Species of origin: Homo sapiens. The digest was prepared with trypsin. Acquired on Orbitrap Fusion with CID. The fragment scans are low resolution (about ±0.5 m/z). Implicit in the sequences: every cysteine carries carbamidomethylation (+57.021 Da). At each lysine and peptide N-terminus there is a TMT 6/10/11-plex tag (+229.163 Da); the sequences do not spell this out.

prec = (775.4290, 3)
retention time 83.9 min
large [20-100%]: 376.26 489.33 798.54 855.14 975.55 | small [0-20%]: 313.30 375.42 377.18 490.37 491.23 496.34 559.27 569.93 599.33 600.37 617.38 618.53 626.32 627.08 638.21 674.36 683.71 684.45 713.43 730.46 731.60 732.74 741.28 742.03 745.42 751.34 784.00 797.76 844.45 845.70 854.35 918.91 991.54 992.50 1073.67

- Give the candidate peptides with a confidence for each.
  MVVDAVM[Oxidation]M[Oxidation]LDDLLQLK
Confidence in the match: 98%

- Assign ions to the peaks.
  376.26: y1
377.18: y1 M+1
489.33: y2
490.37: y2 M+1
559.27: b3
569.93: b8²⁺
599.33: y3-H2O
617.38: y3
618.53: y3 M+1
626.32: b9²⁺
674.36: b4
730.46: y4
731.60: y4 M+1
741.28: b11²⁺ or y10²⁺
745.42: b5
797.76: b12²⁺
844.45: b6
854.35: b13²⁺
918.91: b14²⁺
991.54: b7

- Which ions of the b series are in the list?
  b3, b4, b5, b6, b7, b8, b9, b12, b13 and b14.